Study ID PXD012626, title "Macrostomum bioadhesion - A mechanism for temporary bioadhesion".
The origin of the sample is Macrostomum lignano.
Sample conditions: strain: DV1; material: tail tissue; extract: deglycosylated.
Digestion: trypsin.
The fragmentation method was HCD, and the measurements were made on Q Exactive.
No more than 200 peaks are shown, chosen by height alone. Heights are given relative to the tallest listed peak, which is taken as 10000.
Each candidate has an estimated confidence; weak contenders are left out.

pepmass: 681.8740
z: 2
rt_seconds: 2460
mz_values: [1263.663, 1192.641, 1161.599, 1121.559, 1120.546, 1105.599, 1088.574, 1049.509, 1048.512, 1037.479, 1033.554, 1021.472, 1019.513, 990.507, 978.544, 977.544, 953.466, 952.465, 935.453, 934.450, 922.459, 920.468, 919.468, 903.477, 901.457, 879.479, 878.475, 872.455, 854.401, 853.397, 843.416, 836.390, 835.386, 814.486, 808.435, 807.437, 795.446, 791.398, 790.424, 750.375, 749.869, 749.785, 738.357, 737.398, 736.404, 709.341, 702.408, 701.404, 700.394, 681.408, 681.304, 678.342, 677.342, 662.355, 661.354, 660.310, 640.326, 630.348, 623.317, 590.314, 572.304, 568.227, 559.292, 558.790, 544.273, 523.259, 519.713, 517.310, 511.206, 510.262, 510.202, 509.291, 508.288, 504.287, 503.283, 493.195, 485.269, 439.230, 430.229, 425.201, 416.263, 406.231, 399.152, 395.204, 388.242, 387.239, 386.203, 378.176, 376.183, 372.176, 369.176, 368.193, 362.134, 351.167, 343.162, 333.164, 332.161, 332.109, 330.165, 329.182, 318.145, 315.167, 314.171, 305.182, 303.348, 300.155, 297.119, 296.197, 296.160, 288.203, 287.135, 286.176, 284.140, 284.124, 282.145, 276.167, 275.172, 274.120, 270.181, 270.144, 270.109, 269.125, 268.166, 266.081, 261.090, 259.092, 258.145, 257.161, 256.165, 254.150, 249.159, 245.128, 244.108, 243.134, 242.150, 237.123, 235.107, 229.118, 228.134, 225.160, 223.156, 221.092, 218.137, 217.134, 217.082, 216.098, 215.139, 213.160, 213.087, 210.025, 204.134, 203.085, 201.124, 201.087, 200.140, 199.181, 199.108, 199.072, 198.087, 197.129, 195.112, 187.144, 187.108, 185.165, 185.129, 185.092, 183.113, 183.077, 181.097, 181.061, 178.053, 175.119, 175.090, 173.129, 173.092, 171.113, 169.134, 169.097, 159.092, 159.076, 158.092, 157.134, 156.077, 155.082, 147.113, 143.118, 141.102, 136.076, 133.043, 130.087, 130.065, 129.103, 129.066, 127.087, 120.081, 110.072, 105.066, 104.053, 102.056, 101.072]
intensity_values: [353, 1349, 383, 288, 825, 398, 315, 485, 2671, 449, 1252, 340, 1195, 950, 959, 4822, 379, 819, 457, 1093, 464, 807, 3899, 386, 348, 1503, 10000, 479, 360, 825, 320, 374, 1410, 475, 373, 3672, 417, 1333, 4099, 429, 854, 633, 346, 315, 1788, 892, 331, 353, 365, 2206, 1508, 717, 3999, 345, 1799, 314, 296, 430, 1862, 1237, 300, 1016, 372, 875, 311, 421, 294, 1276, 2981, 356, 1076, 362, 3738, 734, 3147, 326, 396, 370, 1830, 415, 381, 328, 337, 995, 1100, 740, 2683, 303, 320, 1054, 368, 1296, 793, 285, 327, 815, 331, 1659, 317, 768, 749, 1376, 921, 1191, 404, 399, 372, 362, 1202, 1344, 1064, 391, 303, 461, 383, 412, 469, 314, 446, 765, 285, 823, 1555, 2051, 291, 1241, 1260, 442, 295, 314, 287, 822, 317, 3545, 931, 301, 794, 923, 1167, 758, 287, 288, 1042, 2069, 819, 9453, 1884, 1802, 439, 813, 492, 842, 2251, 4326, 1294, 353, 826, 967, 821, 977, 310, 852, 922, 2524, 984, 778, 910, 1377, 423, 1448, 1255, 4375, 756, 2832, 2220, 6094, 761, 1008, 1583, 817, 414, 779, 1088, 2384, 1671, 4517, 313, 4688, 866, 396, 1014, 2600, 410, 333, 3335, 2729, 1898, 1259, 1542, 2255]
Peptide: VASQVAALDLGYR
Probability correct: 0.99
Other candidates: none found
Theoretical neutral mass: 1361.7303 Da | Bond coverage: 11 of 12 | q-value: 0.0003 | Measured neutral mass: 1361.733 Da | Stretches of unproven order: G11-Y12
Labelled peaks:
y8	878.475
b2	171.113
y9	977.544
immonium Y	136.076
a2	143.118
y1	175.119
y4	508.288
y7	807.437
b4	386.203
immonium Q	101.072
y5	623.317
y6	736.404
y8 isotope	879.479
SQV internal	315.167
y11	1192.641
b4-H2O	368.193
b3	258.145
ASQ internal	287.135
y3	395.204
y9 isotope	978.544
VAA internal	242.150
ASQ-H2O internal	269.125
y1-NH3	158.092
ALD internal	300.155
y10	1105.599
b5	485.269
y7 isotope	808.435
b4-NH3	369.176
y4 isotope	509.291
y12	1263.663
y10-NH3	1088.574
y3-NH3	378.176
AAL internal	256.165